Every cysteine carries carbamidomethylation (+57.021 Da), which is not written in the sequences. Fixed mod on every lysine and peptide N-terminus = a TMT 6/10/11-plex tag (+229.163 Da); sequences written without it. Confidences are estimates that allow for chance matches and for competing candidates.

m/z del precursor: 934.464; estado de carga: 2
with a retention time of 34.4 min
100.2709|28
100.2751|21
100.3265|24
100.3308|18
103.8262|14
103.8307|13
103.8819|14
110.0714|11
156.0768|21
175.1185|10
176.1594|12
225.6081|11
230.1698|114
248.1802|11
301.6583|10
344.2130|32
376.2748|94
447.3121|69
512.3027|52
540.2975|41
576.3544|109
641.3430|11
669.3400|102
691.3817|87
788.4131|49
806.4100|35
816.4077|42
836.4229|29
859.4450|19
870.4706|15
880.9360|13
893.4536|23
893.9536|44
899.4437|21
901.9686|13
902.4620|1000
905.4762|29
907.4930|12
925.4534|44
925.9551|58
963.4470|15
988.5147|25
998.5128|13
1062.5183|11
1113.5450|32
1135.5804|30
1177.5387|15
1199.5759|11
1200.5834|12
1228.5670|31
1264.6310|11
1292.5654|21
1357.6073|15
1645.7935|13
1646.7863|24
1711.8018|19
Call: NN[Ammonia-loss]VEFM[Oxidation]VDDEAK
Match probability: 70%
Ions assigned:
- 230.1698: tag ion
- 344.2130: b1+
- 376.2748: y1+
- 447.3121: y2+
- 512.3027: a3+
- 540.2975: b3+
- 576.3544: y3+
- 641.3430: a4+
- 669.3400: b4+
- 691.3817: y4+
- 788.4131: a5+
- 806.4100: y5+
- 816.4077: b5+
- 899.4437: b6-CH4SO+
- 902.4620: parent-CH4SO++
- 905.4762: y6+
- 925.4534: parent-H2O++
- 925.9551: parent-NH3++
- 963.4470: b6+
- 988.5147: y7-CH4SO+
- 998.5128: b7-CH4SO+
- 1062.5183: b7+
- 1113.5450: b8-CH4SO+
- 1135.5804: y8-CH4SO+
- 1177.5387: b8+
- 1199.5759: y8+
- 1200.5834: y8+ 13C
- 1228.5670: b9-CH4SO+
- 1264.6310: y9-CH4SO+
- 1292.5654: b9+
- 1357.6073: b10-CH4SO+

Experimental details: organism=Oceanidesulfovibrio marinus. Sample details: run type: fraction series; strain: CS1; material: cells. enzyme=trypsin. Acquired on Q Exactive Plus with HCD.